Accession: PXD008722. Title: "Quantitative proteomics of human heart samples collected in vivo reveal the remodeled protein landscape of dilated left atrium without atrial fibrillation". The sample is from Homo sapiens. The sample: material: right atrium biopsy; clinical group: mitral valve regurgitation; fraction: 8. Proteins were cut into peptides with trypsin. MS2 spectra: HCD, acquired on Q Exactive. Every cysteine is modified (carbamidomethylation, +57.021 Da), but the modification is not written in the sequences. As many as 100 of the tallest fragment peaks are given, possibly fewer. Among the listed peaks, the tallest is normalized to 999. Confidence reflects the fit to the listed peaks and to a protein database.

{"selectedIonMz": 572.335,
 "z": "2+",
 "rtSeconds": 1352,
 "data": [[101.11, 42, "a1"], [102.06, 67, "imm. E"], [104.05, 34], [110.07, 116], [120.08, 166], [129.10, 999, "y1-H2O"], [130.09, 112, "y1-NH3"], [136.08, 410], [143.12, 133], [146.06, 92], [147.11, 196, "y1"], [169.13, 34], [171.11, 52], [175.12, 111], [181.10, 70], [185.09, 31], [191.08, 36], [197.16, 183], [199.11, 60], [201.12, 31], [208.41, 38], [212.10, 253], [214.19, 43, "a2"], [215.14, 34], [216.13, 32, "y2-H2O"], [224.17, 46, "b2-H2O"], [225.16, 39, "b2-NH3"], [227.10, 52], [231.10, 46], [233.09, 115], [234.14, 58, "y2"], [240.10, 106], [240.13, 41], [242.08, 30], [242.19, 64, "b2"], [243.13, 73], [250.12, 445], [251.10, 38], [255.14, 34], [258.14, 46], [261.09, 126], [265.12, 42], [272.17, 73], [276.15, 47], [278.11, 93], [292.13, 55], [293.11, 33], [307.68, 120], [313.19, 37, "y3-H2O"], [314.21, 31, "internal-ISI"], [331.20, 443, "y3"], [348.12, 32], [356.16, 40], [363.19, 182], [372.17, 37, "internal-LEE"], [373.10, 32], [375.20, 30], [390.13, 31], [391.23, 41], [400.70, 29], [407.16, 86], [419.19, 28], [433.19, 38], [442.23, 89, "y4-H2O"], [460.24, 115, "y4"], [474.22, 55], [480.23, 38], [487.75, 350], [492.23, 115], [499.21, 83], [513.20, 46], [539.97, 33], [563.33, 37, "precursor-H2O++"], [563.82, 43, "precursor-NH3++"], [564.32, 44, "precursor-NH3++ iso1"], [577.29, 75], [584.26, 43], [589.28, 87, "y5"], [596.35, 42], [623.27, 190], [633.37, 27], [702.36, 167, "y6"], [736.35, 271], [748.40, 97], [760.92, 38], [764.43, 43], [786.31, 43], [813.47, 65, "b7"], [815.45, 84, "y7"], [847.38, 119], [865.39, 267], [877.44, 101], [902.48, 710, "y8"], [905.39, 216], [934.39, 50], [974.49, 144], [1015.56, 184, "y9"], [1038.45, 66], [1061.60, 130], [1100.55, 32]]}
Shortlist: {"KISILEEPSK": 0.99}
Elemental formula: C51H90N12O17
Theoretical neutral mass: 1142.6547 Da
Cleavages seen: 9 of 9
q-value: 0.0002
Organism: Homo sapiens
Precursor neutral mass: 1142.655 Da
Likely interfering peptide: NYELMESEK (2+, m/z 571.76): y2 276.15, b2 278.11, y3 363.19, b3 407.16, y4 492.23, y5 623.27, y6 736.35, y7 865.39